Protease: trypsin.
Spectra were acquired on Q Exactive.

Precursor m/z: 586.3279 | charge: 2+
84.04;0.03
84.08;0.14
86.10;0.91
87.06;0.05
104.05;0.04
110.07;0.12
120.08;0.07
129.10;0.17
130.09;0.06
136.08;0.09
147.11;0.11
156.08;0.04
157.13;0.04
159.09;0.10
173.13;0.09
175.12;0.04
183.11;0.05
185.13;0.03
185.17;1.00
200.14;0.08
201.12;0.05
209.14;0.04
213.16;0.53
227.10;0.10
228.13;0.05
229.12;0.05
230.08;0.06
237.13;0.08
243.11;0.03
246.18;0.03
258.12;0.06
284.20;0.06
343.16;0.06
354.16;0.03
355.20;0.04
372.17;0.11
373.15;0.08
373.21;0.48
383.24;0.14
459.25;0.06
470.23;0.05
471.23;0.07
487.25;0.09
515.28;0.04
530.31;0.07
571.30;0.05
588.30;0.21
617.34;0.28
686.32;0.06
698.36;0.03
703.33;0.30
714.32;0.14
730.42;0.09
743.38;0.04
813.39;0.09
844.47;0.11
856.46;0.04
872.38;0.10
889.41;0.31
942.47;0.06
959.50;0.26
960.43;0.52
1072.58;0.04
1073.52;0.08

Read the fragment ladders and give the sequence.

The precursor appears at m/z 586.3279 with charge 2+; its neutral mass is 1170.641 Da.

With water plus a proton (19.018) as the starting point, the y ladder from the C-terminus reads:
y1 147.11: +128.09 = K
y2 246.18: +99.07 = V
y3 383.24: +137.06 = H
y4 530.31: +147.07 = F
y5 617.34: +87.03 = S
y6 730.42: +113.08 = L/I
y7 844.47: +114.05 = N
y8 959.50: +115.03 = D
y9 1072.58: +113.08 = L/I
From the final y ion to the whole peptide (MH+): 99.07 = V

The peptide that matches is VLDNISFHVK, with a calculated mass of 1170.640 Da. These steps cannot tell L from I.

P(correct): 0.99
Interpreted peaks: 147.11 is y1 | 246.18 is y2 | 383.24 is y3 | 530.31 is y4 | 617.34 is y5 | 730.42 is y6 | 844.47 is y7 | 959.50 is y8 | 1072.58 is y9 | 213.16 is b2 | 129.10 is y1-H2O | 130.09 is y1-NH3 | 942.47 is y8-NH3 | 185.17 is a2 | 173.13 is internal IS-CO | 183.11 is internal IS-H2O | 200.14 is internal NI-CO | 201.12 is internal IS | 209.14 is internal HV-CO | 228.13 is internal NI | 229.12 is internal LD | 230.08 is internal DN | 237.13 is internal HV | 343.16 is internal LDN | 354.16 is internal SFH-H2O | 372.17 is internal SFH | 471.23 is internal SFHV | 84.08 is K-NH3 immonium | 86.10 is L/I immonium | 87.06 is N immonium | 110.07 is H immonium | 120.08 is F immonium